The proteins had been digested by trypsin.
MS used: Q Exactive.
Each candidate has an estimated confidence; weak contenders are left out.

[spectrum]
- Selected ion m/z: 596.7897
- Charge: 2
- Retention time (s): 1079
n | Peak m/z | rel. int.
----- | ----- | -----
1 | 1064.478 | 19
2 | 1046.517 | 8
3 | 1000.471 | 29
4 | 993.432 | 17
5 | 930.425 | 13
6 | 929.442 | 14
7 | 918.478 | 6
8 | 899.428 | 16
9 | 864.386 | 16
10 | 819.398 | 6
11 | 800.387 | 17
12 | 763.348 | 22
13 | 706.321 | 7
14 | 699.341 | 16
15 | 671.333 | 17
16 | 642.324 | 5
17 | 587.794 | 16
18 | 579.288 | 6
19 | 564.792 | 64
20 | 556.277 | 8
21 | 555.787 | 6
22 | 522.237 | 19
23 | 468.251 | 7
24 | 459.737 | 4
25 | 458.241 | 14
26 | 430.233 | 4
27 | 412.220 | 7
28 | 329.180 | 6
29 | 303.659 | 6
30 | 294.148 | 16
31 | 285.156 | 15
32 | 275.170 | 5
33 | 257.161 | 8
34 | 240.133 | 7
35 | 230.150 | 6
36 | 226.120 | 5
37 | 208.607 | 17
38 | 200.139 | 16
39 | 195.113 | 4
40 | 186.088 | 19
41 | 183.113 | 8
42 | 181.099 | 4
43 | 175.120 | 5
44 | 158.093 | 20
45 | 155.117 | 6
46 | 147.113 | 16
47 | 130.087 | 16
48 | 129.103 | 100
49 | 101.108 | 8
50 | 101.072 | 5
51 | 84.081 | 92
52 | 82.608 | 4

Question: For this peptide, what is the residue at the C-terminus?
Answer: K (lysine).

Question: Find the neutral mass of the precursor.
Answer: Taking the proton mass 1.00728 off the m/z and then multiplying by 2 gives 1191.565 Da.

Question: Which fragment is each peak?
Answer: y1-H2O (129.103), imm(K-NH3) (84.081), precursor-CH4SO^2 (564.792), y10-CH4SO (1000.471), y7 (763.348), y4 (522.237), y10 (1064.478), b7 (671.333), y9 (993.432), y8 (864.386), b2 (200.139), y1-NH3 (130.087), y2 (294.148), precursor-H2O^2 (587.794), b9 (899.428), y1 (147.113), y4-CH4SO (458.241), y9-CH4SO (929.442), a1 (101.108), b2-NH3 (183.113), y6 (706.321), b4-H2O (412.220), b3 (329.180), y2-CH4SO (230.150), y6-CH4SO (642.324), b4 (430.233)

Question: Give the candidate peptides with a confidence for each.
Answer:
1. KAETGPSPMM(+15.99)K | 98%